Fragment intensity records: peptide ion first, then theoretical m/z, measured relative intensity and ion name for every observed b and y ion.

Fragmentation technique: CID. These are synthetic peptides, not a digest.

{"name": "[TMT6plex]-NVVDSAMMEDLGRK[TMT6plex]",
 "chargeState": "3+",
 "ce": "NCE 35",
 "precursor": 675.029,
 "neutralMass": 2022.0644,
 "mzs": [295.203,344.213,351.745,376.276,409.258,443.282,532.377,542.350,589.398,604.820,640.339,657.377,683.855,702.482,741.368,744.409,790.902,815.446,817.509,824.405,840.437,946.552,1077.527,1206.570,1208.633,1321.597],
 "intensities": [4,26,98,66,30,23,4,17,13,21,26,100,83,21,26,11,83,34,13,32,66,28,11,13,4,23],
 "ann": ["y3(2+)","b1","y4(2+)","y1","y5(2+)","b2","y2","b3","y3","y8(2+)","y9(2+)","b4","y10(2+)","y4","y11(2+)","b5","y12(2+)","b6","y5","b13(2+)","y13(2+)","y6","b8","b9","y8","b10"]}

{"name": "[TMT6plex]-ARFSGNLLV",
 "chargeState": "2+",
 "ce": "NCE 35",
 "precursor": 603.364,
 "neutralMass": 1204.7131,
 "mzs": [231.170,431.740,457.308,488.282,544.824,862.473,975.557,1088.641],
 "intensities": [3,19,2,77,100,6,18,2],
 "ann": ["y2","b6(2+)","b2","b7(2+)","b8(2+)","b6","b7","b8"]}

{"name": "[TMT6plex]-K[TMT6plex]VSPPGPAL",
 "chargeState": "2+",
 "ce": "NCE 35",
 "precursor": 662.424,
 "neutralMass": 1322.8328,
 "mzs": [300.192,435.794,454.266,484.321,512.831,551.319,561.358,587.428,596.876,638.351,686.497,773.529,870.581,1024.656],
 "intensities": [6,5,12,2,33,79,12,19,100,9,15,59,2,13],
 "ann": ["y3","b4(2+)","y5","b5(2+)","b6(2+)","y6","b7(2+)","b1","b8(2+)","y7","b2","b3","b4","b6"]}

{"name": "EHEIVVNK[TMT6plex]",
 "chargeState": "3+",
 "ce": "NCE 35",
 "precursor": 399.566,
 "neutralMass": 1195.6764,
 "mzs": [245.663,267.109,295.197,304.656,344.731,354.190,376.276,411.211,465.795,490.319,509.235,589.387,608.304,707.372],
 "intensities": [66,1,73,6,21,51,34,15,2,100,8,7,73,27],
 "ann": ["y2(2+)","b2","y3(2+)","b5(2+)","y4(2+)","b6(2+)","y1","b7(2+)","y6(2+)","y2","b4","y3","b5","b6"]}

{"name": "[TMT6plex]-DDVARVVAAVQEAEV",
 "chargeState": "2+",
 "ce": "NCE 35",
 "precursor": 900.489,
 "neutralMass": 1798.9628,
 "mzs": [345.197,460.224,492.787,528.306,559.292,563.825,575.267,613.359,630.330,677.388,728.394,741.909,777.428,786.431,841.949,885.499,984.568,1055.605,1126.642,1170.648,1225.710,1241.685,1340.753,1353.769,1455.780,1482.811,1553.849],
 "intensities": [5,15,2,3,2,9,2,11,2,20,12,51,62,3,100,2,11,9,13,2,19,3,12,5,5,2,2],
 "ann": ["b1","b2","b7(2+)","b8(2+)","b3","b9(2+)","y5","b10(2+)","b4","b11(2+)","y14(2+)","b12(2+)","b13(2+)","b5","b14(2+)","b6","b7","b8","b9","y11","b10","y12","y13","b11","y14","b12","b13"]}

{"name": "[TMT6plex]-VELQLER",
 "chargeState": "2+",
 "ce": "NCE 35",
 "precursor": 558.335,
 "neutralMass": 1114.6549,
 "mzs": [175.119,304.162,329.239,417.246,458.281,545.304,571.365,658.388,699.424,787.431,812.508,941.551],
 "intensities": [29,4,23,6,70,4,41,60,100,48,56,87],
 "ann": ["y1","y2","b1","y3","b2","y4","b3","y5","b4","y6","b5","b6"]}

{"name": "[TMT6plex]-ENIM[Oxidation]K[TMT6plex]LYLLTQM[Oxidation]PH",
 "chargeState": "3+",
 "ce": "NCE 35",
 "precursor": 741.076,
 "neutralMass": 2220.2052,
 "mzs": [253.130,545.820,586.340,602.362,629.271,683.894,796.978,847.502,855.439,911.531,985.049,1033.575],
 "intensities": [23,8,8,31,8,38,54,23,8,54,100,8],
 "ann": ["y2","b5(2+)","b3","b6(2+)","y5","b7(2+)","b9(2+)","b10(2+)","y7","b11(2+)","b12(2+)","b13(2+)"]}

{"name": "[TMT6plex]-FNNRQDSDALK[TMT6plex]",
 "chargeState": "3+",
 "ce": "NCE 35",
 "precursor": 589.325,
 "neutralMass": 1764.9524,
 "mzs": [376.276,377.239,381.216,445.246,489.360,491.282,502.759,503.274,546.275,560.397,581.325,603.789,605.324,638.346,639.307,675.424,695.368,761.426,762.456,877.483,1004.511,1005.541,1206.570],
 "intensities": [24,8,11,5,15,6,69,50,9,69,3,100,26,2,10,7,11,4,38,4,3,3,1],
 "ann": ["y1","b1","b4(2+)","b5(2+)","y2","b2","b6(2+)","y7(2+)","b7(2+)","y3","y8(2+)","b8(2+)","b3","y9(2+)","b9(2+)","y4","y10(2+)","b4","y5","y6","b6","y7","b8"]}

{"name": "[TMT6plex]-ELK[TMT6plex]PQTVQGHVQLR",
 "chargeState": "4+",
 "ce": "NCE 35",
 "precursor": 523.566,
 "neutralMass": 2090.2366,
 "mzs": [175.119,208.634,288.203,312.851,326.698,346.533,355.209,359.213,389.219,415.281,416.262,419.238,421.570,463.807,468.772,472.297,515.330,526.312,527.837,540.656,559.335,578.361,583.325,602.021,627.895,631.852,639.716,652.389,691.924,709.410,720.435,788.964,810.481,829.555,837.469,838.498,936.537,1037.585],
 "intensities": [6,2,4,1,23,3,8,5,2,95,33,7,2,7,7,11,64,5,15,2,11,100,4,13,59,12,13,14,49,43,59,6,1,2,34,16,2,1],
 "ann": ["y1","y3(2+)","y2","y8(3+)","y5(2+)","y9(3+)","y6(2+)","b1","y10(3+)","b3(2+)","y3","y7(2+)","y11(3+)","b4(2+)","y8(2+)","b2","y4","b10(3+)","b5(2+)","y12(3+)","b11(3+)","b6(2+)","y10(2+)","b12(3+)","b7(2+)","y11(2+)","b13(3+)","y5","b8(2+)","y6","b9(2+)","b10(2+)","y12(2+)","b3","y7","b11(2+)","y8","y9"]}